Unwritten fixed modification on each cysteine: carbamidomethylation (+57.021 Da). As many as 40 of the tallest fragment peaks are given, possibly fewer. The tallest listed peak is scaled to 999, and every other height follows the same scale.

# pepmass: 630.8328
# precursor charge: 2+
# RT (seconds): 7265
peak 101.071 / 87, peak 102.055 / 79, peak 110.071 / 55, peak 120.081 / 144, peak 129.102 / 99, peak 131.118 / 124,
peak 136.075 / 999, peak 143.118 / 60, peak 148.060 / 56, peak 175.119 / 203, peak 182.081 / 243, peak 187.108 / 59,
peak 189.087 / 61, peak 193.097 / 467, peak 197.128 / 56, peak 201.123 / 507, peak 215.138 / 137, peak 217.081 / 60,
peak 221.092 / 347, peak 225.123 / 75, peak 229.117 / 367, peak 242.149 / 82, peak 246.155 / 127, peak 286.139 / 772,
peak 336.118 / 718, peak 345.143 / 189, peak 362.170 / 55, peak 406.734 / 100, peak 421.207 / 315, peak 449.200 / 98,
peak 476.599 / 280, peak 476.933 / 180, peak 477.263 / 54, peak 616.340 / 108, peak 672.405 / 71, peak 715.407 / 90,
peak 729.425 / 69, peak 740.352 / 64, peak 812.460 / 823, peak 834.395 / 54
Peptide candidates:
  YGDLPAEQLVR, secure
Elemental formula: C56H89N15O18 | Calculated mass: 1259.6510 Da | Backbone bonds with an ion: 5 of 10 | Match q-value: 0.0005 | Neutral mass: 1259.651 Da | Residues whose order the peaks leave open: Y1-G2, A6-V10
Explained peaks:
136.075 immonium Y
812.460 y7
286.139 internal GDL
336.118 b3
201.123 internal DL-CO
193.097 a2
229.117 internal DL
221.092 b2
421.207 a4
175.119 y1
406.734 y7^2
449.200 b4
715.407 y6
101.071 immonium Q
242.149 internal QL
102.055 immonium E

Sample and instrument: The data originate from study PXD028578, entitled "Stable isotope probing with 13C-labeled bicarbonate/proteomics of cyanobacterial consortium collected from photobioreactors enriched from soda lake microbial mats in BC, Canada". The sample originates from Phormidium sp. OSCR. The sample: material: cell pellet; treatment: 13C-bicarbonate (2% 13C); setting: stirred photobioreactor, 16:8 h light:dark. Proteins were proteolysed with trypsin. Fragmentation: HCD; instrument: Q Exactive.